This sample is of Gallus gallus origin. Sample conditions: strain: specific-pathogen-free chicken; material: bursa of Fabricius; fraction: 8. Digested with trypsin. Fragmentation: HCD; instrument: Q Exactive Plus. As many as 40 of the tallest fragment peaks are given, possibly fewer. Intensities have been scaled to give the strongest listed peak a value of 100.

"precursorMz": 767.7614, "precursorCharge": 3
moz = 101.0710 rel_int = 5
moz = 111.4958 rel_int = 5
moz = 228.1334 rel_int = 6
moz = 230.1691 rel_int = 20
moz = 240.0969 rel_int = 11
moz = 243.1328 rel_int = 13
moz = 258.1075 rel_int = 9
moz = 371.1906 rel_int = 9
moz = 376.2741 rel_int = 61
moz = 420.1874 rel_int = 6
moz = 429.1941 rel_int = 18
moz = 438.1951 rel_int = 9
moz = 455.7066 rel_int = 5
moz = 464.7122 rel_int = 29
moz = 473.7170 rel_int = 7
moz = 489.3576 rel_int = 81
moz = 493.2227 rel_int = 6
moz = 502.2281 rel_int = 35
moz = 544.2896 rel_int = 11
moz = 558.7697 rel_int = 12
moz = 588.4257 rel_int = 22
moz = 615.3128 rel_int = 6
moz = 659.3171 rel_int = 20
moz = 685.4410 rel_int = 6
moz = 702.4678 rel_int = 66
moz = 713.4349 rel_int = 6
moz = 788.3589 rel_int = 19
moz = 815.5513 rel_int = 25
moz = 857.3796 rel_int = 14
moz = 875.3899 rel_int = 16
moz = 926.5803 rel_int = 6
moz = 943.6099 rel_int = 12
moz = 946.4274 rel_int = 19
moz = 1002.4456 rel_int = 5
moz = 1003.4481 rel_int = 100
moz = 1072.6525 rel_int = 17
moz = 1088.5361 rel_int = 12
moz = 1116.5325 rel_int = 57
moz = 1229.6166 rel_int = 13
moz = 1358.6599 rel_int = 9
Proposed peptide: (tmt)-AAGDDESAGLIEQINVLK(tmt)
Confidence: 99%
Elemental formula: C94[13C]8H171N23[15N]2O34
Calculated monoisotopic mass: 2300.2629 Da
Precursor mass error: -0.2 ppm
Explained intensity: 82%
Backbone bonds with an ion: 14 of 17
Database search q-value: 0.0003
Source protein: Microtubule-associated protein RP/EB family member 1 (MAPRE1, Q5ZLC7)
Observed mass: 2300.262 Da
Residues the ladder does not order: A1-D4
Labelled peaks:
m/z 101.0710: Q immonium
m/z 228.1334: internal IN
m/z 230.1691: intact tag
m/z 240.0969: internal EQ-H2O
m/z 243.1328: internal IE
m/z 258.1075: internal EQ
m/z 371.1906: internal IEQ
m/z 376.2741: y1+
m/z 489.3576: y2+
m/z 544.2896: b4+
m/z 588.4257: y3+
m/z 659.3171: b5+
m/z 685.4410: y4-NH3+
m/z 702.4678: y4+
m/z 788.3589: b6+
m/z 815.5513: y5+
m/z 857.3796: b7-H2O+
m/z 875.3899: b7+
m/z 926.5803: y6-NH3+
m/z 943.6099: y6+
m/z 946.4274: b8+
m/z 1003.4481: b9+
m/z 1072.6525: y7+
m/z 1088.5361: a10+
m/z 1116.5325: b10+
m/z 1229.6166: b11+
m/z 1358.6599: b12+